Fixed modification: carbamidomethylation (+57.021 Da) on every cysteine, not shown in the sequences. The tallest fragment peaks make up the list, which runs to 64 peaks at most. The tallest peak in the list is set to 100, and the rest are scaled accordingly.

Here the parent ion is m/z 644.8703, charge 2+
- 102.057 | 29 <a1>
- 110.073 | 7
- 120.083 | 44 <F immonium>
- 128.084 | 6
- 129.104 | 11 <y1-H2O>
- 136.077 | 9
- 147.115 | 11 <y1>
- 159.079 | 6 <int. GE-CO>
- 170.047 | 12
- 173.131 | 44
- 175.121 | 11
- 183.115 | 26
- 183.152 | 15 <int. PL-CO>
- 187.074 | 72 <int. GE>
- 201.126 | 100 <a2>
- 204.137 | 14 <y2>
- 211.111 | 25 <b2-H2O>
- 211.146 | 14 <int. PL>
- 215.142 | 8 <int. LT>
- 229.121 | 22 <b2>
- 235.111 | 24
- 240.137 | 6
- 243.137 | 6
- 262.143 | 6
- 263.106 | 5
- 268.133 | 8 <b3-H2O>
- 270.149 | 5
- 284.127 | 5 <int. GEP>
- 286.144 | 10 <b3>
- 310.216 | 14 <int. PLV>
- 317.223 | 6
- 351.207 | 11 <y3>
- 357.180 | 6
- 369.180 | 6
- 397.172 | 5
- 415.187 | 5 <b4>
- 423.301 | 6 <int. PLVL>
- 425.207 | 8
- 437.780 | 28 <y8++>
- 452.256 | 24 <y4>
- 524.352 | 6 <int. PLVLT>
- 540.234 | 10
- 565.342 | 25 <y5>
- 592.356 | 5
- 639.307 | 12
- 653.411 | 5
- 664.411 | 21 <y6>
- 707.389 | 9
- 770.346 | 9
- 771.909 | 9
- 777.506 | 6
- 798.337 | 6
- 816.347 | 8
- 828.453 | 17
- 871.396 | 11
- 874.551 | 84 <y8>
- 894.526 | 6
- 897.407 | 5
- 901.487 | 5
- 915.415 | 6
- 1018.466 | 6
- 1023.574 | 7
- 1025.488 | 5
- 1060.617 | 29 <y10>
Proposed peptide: EVGEPLVLTFGK
Confidence in the match: high, 99%
Formula: C60H97N13O18; Precursor mass error: +14.4 ppm; Bond coverage: 9 of 11; Species: Carnobacterium maltaromaticum; Neutral mass: 1287.726 Da; Order not fixed by the main ion series: E1-V2, P5-L6

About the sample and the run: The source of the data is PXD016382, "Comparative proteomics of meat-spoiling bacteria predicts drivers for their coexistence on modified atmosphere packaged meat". Protease used: trypsin. The measurements used Q Exactive HF-X as the mass spectrometer and HCD for fragmentation.